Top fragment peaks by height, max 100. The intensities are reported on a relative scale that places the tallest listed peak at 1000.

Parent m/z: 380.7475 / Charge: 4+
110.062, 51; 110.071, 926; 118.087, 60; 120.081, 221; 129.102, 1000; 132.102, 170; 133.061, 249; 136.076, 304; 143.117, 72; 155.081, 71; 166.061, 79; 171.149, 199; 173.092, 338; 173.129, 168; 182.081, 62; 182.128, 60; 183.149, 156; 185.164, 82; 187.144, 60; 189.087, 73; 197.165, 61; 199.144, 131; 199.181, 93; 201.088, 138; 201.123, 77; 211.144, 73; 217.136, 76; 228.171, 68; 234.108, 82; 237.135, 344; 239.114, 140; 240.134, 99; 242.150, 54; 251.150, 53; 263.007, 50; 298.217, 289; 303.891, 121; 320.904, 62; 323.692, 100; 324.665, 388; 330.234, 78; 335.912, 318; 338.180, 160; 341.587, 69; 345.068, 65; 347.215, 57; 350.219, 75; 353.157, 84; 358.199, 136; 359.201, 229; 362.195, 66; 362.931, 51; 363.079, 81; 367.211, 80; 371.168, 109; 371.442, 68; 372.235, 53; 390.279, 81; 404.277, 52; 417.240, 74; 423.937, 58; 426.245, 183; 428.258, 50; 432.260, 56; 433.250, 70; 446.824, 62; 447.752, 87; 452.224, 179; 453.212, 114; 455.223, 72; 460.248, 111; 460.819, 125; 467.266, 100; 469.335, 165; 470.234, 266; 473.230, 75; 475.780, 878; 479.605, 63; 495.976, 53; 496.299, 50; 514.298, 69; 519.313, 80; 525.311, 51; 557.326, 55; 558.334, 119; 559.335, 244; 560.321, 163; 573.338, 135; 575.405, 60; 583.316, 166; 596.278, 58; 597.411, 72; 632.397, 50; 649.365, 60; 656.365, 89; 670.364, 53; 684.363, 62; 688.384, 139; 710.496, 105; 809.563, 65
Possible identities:
1. KVLQKKVLIVHTN | high
Monoisotopic mass: 1518.9610 Da
Matched intensity: 22%
Observed mass: 1518.961 Da
Matched peaks: imm H = 110.07; y1 = 133.06; b2-NH3 = 211.14; b2 = 228.17; y2 = 234.11; int(VHT) = 338.18; int(IVH) = 350.22; y3-H2O = 353.16; y3 = 371.17; b7-NH3++ = 404.28; y4-H2O = 452.22; y4-NH3 = 453.21; b8-NH3++ = 460.82; b8++ = 469.34; y4 = 470.23; b10++ = 575.41; y5 = 583.32; b5 = 597.41

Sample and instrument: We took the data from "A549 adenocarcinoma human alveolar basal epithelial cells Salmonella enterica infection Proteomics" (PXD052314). Species listed for the study: Escherichia coli and Homo sapiens. The sample: strain: A549; material: cells. Prep note: protease digestion skipped. Spectra were acquired by HCD fragmentation; the instrument was Orbitrap Exploris 480.